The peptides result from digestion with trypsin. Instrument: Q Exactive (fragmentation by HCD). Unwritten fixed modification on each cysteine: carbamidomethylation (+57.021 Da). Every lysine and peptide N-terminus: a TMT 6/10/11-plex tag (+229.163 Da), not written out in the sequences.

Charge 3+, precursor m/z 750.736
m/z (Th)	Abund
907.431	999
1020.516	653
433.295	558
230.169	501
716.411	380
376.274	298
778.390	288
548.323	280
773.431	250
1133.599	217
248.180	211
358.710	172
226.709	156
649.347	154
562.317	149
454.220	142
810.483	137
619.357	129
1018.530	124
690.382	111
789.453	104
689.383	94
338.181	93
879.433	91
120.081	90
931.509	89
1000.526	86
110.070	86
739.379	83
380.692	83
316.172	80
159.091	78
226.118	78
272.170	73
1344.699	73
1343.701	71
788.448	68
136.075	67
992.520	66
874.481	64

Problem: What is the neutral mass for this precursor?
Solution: The value is 2249.186 Da, the product of (m/z − 1.00728) and 3.

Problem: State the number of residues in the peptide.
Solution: It has 18 residues.

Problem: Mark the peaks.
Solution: y1 +K = 376.274 | y2 +G = 433.295 | y3 +D = 548.323 | y4 +A = 619.357 | y5 +P = 716.411 | y5(2+) = 358.710 | y6 +G = 773.431 | y7 +T = 874.481 | y8 +G = 931.509 | y9 +S = 1018.530 | b3 +ANF = 562.317 | b4 +S = 649.347 | b5 +E = 778.390 | b6 +E = 907.431 | b7 +L = 1020.516 | b8 +L = 1133.599 | y9-H2O = 1000.526 | a6 = 879.433 | a7 = 992.520 | internal GPA = 226.118 | imm(F) = 120.081 | intact tag = 230.169

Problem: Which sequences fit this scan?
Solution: ANFSEELLVSGTGPADGK
Confidence: 99%

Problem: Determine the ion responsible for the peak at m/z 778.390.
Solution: The identity of the m/z 778.390 peak is b5: the first 5 residues (ANFSE), charge 1+.

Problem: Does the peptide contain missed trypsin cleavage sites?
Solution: No, none.